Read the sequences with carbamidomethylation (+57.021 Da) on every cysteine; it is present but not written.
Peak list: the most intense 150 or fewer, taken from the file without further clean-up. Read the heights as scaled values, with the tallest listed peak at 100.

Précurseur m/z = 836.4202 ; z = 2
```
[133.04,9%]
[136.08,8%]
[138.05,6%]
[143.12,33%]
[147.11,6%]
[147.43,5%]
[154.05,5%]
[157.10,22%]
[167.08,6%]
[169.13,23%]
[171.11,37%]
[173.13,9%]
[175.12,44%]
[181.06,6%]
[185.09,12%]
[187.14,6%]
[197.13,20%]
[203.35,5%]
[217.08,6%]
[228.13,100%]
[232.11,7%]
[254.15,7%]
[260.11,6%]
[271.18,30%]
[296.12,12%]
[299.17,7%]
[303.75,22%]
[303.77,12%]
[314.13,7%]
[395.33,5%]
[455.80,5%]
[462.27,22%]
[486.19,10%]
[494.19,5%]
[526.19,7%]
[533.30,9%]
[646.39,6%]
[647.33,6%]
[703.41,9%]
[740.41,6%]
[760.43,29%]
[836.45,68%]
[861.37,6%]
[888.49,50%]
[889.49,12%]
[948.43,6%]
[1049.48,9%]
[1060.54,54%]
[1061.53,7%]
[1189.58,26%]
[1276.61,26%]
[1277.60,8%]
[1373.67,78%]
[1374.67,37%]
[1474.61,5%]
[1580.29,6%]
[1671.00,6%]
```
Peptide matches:
1. GLGAPSEGDQGGLASTVR - confident
PTMs: none; Elemental formula: C68H114N22O27; Theoretical neutral mass: 1670.8224 Da; Precursor error: +2.1 ppm; Matched intensity: 68%; Backbone bonds with an ion: 13 of 17; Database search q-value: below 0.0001; From protein: Cytoskeleton associated protein 4 (CKAP4, F6VUR4); Location: 440-457; Order not fixed by the main ion series: G1-L2, G8-D9, S15-V17
Fragment matches: y1 = 175.12 | y4 = 462.27 | y5 = 533.30 | y6 = 646.39 | y7 = 703.41 | y8 = 760.43 | y9 = 888.49 | y11 = 1060.54 | y12 = 1189.58 | y13 = 1276.61 | y14 = 1373.67 | b2 = 171.11 | b3 = 228.13 | b4 = 299.17 | a2 = 143.12 | a4 = 271.18 | internal PS-CO = 157.10 | internal PS-H2O = 167.08 | internal PS = 185.09 | internal SE = 217.08 | internal PSE-H2O = 296.12 | internal PSE = 314.13 | internal PSEGD = 486.19 | y9+i = 889.49 | y14+i = 1374.67

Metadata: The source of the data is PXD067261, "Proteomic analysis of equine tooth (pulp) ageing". This one is from Equus caballus. Label-free proteomics of horse cheek tooth dental pulp to characterise protein changes with ageing and dental disease. Teeth came from mature adult, old healthy and diseased (apical infection) horses, with old healthy teeth as age-matched controls for disease. Conditions of this sample: material: dental pulp of cheek tooth; extract: guanidine hydrochloride extract. The peptides result from digestion with trypsin. Instrument for these spectra: Q Exactive HF.